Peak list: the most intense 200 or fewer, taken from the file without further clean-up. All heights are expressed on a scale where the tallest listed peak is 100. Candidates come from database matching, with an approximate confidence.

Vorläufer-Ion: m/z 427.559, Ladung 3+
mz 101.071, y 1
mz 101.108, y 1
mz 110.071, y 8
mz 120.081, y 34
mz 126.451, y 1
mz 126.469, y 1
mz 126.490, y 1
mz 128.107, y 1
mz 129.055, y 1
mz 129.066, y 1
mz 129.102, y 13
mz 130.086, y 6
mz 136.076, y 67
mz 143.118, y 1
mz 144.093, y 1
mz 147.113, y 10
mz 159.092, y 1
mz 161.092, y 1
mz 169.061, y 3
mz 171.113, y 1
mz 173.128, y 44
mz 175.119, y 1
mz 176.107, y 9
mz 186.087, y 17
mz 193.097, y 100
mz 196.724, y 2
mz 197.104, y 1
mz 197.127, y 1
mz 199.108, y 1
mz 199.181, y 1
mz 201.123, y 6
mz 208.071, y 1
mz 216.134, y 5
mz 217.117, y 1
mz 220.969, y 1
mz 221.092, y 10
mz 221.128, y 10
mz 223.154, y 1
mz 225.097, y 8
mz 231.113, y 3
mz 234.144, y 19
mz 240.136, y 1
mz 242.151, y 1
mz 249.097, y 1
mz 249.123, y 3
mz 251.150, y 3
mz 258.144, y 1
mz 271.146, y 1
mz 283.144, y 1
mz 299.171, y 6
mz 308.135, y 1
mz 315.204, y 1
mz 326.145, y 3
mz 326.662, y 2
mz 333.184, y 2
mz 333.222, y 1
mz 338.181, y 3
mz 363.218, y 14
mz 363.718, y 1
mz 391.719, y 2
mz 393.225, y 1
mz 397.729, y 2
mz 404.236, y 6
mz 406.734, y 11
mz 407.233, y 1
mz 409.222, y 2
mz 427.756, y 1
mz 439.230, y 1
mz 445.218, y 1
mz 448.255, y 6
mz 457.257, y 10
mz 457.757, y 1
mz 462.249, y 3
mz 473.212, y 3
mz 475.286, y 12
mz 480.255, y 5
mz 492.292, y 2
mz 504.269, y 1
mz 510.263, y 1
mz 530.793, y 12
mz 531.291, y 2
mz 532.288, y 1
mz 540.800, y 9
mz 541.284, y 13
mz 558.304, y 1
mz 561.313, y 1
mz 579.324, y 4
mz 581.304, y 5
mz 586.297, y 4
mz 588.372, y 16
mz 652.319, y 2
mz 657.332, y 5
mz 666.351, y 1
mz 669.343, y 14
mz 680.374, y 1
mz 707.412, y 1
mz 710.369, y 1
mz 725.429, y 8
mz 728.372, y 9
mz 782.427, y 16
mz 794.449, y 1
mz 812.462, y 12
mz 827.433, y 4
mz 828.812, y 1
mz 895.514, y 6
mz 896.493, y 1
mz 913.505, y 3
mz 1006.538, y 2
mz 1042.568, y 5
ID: GYFTSHLAAVSK
Estimated probability: 99%
PTMs: none
Calculated mass: 1279.6561 Da
Cleavages seen: 8 of 11
Source protein: Uncharacterized protein (SMACR_08461, A0A8S8ZEN4)
Protein positions: 114-125
Taxon: Sordaria macrospora
Measured neutral mass: 1279.655 Da
Annotated peaks: 101.108 = Imm-K; 110.071 = Imm-H; 120.081 = Imm-F; 129.102 = y1-H2O; 130.086 = y1-NH3; 136.076 = Imm-Y; 143.118 = internal AV-CO; 147.113 = y1; 171.113 = internal AV; 193.097 = a2; 197.104 = internal SH-CO; 216.134 = y2-H2O; 217.117 = y2-NH3; 221.092 = b2; 221.128 = internal FT-CO; 223.154 = internal HL-CO; 225.097 = internal SH; 231.113 = internal FT-H2O; 234.144 = y2; 242.151 = internal AAV; 249.123 = internal FT; 251.150 = internal HL; 258.144 = internal AVS; 308.135 = internal TSH-H2O; 315.204 = y3-H2O; 326.145 = internal TSH; 338.181 = internal SHL; 363.218 = y7^2+; 363.718 = y7^2+ isotope; 393.225 = internal HLAA; 397.729 = y8-H2O^2+; 406.734 = y8^2+; 407.233 = y8^2+ isotope; 439.230 = internal TSHL; 448.255 = y9-H2O^2+; 457.257 = y9^2+; 457.757 = y9^2+ isotope; 473.212 = internal FTSH; 475.286 = y5; 530.793 = y10^2+; 531.291 = y10^2+ isotope; 588.372 = y6; 707.412 = y7-H2O; 725.429 = y7; 794.449 = y8-H2O; 812.462 = y8; 913.505 = y9; 1042.568 = y10-H2O

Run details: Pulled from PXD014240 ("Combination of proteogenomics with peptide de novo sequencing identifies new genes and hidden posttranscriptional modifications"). In terms of species, the sample is from Sordaria macrospora. The sample: strain: R19027 (wild type); genotype: wild type; genome: PRJNA391581; material: mycelium; time: 7 days; medium: BMM liquid medium; method: trypsin digestion, pH 8. Peptides were produced with trypsin as the protease.